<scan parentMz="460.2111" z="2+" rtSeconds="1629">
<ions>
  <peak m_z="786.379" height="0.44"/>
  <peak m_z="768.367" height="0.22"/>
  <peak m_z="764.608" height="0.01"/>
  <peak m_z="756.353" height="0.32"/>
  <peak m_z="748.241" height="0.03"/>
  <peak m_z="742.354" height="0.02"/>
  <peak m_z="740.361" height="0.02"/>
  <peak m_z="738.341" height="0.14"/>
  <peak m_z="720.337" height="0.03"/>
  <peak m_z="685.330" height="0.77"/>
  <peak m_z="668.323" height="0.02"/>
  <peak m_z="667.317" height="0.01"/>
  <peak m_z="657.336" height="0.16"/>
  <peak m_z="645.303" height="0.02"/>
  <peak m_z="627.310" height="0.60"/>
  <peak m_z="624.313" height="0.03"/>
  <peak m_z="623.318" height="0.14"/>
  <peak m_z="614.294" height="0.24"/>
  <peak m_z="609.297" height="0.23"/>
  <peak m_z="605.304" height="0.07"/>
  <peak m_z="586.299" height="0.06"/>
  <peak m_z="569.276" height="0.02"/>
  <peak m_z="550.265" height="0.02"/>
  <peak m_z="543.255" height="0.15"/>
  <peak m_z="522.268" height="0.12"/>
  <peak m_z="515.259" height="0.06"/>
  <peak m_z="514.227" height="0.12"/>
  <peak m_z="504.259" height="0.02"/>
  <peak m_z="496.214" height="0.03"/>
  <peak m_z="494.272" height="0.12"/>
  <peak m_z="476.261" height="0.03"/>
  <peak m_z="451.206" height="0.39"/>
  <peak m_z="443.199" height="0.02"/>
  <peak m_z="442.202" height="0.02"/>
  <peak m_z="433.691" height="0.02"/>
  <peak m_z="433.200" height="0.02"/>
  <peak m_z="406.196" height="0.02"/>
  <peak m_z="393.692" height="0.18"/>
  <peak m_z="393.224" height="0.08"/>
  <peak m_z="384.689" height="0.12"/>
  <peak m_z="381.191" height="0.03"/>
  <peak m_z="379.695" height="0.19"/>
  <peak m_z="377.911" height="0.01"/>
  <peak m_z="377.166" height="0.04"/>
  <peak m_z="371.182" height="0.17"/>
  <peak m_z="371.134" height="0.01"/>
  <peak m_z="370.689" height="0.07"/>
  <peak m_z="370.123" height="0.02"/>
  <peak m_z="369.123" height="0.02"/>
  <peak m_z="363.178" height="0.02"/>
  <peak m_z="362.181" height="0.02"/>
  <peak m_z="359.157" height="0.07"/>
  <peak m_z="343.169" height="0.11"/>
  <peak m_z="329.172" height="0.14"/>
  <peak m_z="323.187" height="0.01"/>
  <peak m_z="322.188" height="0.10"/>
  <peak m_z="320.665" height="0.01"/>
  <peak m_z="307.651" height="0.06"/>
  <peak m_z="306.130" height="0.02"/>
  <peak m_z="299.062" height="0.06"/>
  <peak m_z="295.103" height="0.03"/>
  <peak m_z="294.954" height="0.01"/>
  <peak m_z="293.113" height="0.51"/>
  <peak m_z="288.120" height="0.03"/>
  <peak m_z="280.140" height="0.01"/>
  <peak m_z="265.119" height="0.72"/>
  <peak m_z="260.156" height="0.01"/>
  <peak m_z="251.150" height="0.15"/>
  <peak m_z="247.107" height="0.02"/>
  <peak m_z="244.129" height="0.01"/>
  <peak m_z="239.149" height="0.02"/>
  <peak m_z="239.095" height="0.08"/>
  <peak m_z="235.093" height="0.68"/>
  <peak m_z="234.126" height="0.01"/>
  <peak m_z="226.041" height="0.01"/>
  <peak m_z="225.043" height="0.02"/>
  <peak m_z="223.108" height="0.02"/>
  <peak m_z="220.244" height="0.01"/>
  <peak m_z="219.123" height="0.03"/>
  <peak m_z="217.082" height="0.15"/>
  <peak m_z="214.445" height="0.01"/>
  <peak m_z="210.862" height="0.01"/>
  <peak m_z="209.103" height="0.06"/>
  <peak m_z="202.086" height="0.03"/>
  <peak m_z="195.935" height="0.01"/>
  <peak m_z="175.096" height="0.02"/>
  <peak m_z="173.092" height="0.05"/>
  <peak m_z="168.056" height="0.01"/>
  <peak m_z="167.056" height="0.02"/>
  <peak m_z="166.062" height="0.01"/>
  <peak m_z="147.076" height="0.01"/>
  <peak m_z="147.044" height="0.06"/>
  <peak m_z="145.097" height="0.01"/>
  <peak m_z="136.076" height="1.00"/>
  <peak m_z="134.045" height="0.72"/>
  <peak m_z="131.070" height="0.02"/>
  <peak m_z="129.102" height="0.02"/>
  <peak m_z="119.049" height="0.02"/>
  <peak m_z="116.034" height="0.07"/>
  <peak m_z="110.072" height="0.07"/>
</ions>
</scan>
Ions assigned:
ion	m/z
Imm-H	110.07
y1-H2O+	116.03
y1+	134.05
Imm-Y	136.08
int(AT-CO)	145.10
int(AT)	173.09
int(HA)	209.10
y2-H2O+	217.08
y2+	235.09
int(AAT)	244.13
int(LH)	251.15
a2+	265.12
int(HAA)	280.14
y3-H2O+	288.12
b2+	293.11
y3+	306.13
b5++	307.65
int(LHA)	322.19
b6++	343.17
y4-H2O+	359.16
y4+	377.17
int(HAAT)	381.19
b7-H2O++	384.69
int(LHAA)	393.22
b7++	393.69
b3+	406.20
prec-H2O++	451.21
y5-H2O+	496.21
y5+	514.23
a4+	515.26
b4+	543.26
a5+	586.30
y6-H2O+	609.30
b5+	614.29
y6+	627.31
a6+	657.34
b6-H2O+	667.32
b6+	685.33
y7-H2O+	738.34
y7+	756.35
b7-H2O+	768.37
b7+	786.38
Sequence: YELHAATD (confidence 99%)
Chemical formula: C40H58N10O15 | Matched intensity: 81% | Bonds covered: 7 of 7 | Observed mass: 918.408 Da

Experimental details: Organism(s): Homo sapiens. The spectra were recorded with HCD fragmentation.